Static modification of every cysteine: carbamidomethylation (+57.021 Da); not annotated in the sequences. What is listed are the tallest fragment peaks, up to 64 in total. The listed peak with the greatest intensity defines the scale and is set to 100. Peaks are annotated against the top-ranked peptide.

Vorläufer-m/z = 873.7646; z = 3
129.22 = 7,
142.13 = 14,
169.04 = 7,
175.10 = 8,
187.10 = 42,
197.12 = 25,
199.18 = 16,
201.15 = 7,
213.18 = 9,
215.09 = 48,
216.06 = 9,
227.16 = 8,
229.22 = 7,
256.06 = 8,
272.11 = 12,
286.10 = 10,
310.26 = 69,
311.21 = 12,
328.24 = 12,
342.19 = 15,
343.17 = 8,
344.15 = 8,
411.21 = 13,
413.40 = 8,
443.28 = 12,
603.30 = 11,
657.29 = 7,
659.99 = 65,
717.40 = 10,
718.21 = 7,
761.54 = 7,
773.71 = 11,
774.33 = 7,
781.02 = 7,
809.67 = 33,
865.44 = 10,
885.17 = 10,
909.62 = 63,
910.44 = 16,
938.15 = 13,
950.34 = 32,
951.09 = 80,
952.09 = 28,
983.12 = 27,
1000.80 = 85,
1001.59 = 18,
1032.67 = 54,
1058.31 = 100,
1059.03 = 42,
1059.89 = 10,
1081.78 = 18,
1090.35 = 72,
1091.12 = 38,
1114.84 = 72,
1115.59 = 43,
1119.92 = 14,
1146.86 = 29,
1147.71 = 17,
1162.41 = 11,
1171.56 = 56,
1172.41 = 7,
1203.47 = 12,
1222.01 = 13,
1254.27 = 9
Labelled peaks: 175.10 [y1], 272.11 [y2], 603.30 [y5], 411.21 [y7^2], 950.34 [y8], 1162.41 [y10], 659.99 [y11^2], 717.40 [y12^2], 773.71 [y13^2], 809.67 [y14^2], 909.62 [y16^2], 983.12 [y17^2], 1032.67 [y18^2], 1090.35 [y19^2], 1146.86 [y20^2], 1203.47 [y21^2], 215.09 [b2], 328.24 [b3], 197.12 [b2-18], 310.26 [b3-18], 187.10 [a2], 413.40 [a4]
Assignment: LTILDVM(ox)AEAIDRPDEMSPYAPR
Chance of being right: 0.99
Mods: oxidation on M7
Chemical formula: C113H183N29O38S2
Calculated mass: 2618.2720 Da
Precursor mass error: -0.0 ppm
Cleavages seen: 16 of 22
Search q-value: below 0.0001
Protein: Polyribonucleotide nucleotidyltransferase (pnp, A0QVQ5)
Protein positions: 571-593
Protein's organism: Mycolicibacterium smegmatis
Stretches of unproven order: L1-T2, A8-E9, P14-D15, M17-S18, P19-A21

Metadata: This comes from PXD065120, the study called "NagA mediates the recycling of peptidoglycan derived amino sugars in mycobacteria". Sampled organism(s): Mycolicibacterium smegmatis. Sample conditions: material: whole cells; medium: Middlebrook 7H9; time: mid-exponential phase (OD600 0.8); genotype: nagA deletion mutant. Cleaved with trypsin. Mass spectrometer: Orbitrap Fusion. Expect fragment mass errors of up to 0.5 m/z.